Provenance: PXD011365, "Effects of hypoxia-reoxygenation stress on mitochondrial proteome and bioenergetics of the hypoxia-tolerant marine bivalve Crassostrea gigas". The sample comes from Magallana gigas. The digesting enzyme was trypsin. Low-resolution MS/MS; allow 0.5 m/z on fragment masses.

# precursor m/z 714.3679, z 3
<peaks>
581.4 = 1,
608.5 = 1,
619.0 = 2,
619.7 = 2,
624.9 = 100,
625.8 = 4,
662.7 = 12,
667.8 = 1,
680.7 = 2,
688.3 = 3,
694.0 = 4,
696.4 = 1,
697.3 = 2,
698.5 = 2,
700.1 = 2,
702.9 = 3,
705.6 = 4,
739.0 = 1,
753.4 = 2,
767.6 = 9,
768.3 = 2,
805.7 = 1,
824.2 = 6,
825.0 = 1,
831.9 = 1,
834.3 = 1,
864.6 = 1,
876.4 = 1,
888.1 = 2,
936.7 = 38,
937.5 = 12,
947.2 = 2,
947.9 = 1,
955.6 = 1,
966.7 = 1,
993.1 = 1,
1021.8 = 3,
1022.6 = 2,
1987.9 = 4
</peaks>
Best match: VGLPQIFYPETTDVYDRK
Certainty: secure, 99%
Chemical formula: C99H149N23O30 | Calculated mass: 2140.0841 Da | Error: -1.0 ppm | Bond coverage: 7 of 17 | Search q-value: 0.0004
Ion assignments: 624.9 [y15+++] | 662.7 [y16+++] | 694.0 [y11++] | 767.6 [y12++] | 824.2 [y13++] | 888.1 [y14++] | 936.7 [y15++] | 1021.8 [y17++]